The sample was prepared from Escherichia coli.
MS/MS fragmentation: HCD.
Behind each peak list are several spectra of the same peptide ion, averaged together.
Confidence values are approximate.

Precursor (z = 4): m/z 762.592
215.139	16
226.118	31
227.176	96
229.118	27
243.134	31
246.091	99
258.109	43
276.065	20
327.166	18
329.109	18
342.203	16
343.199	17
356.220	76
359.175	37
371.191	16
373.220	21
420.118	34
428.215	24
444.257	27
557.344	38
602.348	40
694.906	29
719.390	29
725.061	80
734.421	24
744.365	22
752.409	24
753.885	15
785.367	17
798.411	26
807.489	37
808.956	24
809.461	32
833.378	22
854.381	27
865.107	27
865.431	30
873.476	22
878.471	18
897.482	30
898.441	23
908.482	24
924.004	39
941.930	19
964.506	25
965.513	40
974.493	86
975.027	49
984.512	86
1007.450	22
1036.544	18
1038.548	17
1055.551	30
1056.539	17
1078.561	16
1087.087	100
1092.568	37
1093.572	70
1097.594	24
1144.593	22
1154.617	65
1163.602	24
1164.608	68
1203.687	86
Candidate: AMANVGEM(ox)TLMSHFAEAEHPDGISGAMAR
P(correct): 35%
Other candidates: AM(ox)ANVGEMTLMSHFAEAEHPDGISGAMAR 15%; AMANVGEMTLM(ox)SHFAEAEHPDGISGAMAR 10%
Fragment matches, assuming the first:
y11+++: 371.191
y8-H2O: 744.365
y24+++: 854.381
y17++: 898.441
y18++: 941.930
y10: 974.493
y19++: 1007.450
y11-H2O: 1093.572